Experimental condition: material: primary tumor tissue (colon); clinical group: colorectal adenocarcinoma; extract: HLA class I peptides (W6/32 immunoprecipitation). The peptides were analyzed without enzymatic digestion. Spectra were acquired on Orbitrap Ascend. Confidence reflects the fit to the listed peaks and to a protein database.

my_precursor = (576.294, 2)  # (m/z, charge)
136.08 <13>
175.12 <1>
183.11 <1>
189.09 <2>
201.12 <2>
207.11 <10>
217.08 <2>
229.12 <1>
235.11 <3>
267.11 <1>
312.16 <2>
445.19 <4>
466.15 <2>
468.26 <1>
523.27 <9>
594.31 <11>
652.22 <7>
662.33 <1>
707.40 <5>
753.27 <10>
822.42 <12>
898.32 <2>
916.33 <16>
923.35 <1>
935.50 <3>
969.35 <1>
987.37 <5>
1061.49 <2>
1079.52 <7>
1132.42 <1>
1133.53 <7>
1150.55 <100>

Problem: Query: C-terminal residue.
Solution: It is arginine (R).

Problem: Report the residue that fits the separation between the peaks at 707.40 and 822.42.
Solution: The separation is 115.02, consistent with aspartate (D) at residue mass 115.03.

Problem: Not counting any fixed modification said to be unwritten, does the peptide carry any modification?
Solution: No, nothing to report.

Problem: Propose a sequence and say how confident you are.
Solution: DTIDIAPNHR (0.99)

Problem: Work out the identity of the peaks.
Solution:
- 175.12: y1
- 189.09: a2
- 217.08: b2
- 312.16: b3-H2O
- 445.19: b4
- 468.26: y8(2+)
- 523.27: y4
- 594.31: y5
- 707.40: y6
- 822.42: y7
- 935.50: y8

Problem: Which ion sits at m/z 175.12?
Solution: Identity of m/z 175.12: y1 - the last residue (R), charge 1+.

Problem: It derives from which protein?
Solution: TGF-beta receptor type-1 (TGFBR1, P36897), residues 363 to 372.

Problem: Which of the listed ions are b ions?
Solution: b2 and b4.

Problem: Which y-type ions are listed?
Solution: y1, y4, y5, y6, y7 and y8.